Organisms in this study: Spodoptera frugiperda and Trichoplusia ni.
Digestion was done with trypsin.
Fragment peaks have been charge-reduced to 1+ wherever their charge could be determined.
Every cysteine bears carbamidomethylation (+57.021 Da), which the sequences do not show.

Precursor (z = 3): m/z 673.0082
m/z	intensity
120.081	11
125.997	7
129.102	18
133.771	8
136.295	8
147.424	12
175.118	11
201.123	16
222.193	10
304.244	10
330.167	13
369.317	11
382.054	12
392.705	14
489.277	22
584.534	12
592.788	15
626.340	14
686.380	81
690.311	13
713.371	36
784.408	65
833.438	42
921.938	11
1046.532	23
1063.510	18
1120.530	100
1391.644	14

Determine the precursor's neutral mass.
2016.003 Da, found by subtracting 1.00728 from the m/z and multiplying the difference by 3.

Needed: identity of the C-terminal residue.
Arginine, written R.

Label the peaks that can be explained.
175.118 y1 +R; 489.277 y4 +SVQ; 626.340 y5 +H; 713.371 y6 +S; 784.408 y7 +A; 392.705 y7++; 592.788 y11++; 686.380 b6; 833.438 b7 +F; 1063.510 b9 +N(+0.98)D; 1120.530 b10 +G; 921.938 b17++; 120.081 b2-NH3++; 201.123 int(VT); 330.167 int(TLD)

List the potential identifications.
#1 RVTTLDFN(+0.98)DGLASHSVQR: fairly confident

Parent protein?
Uncharacterized protein LOC113502833 (LOC113502833, A0A7E5WI43, Trichoplusia ni), residues 56 to 73.

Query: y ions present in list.
y1, y4, y5, y6, y7 and y11.

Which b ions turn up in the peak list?
b6, b7, b9, b10 and b17.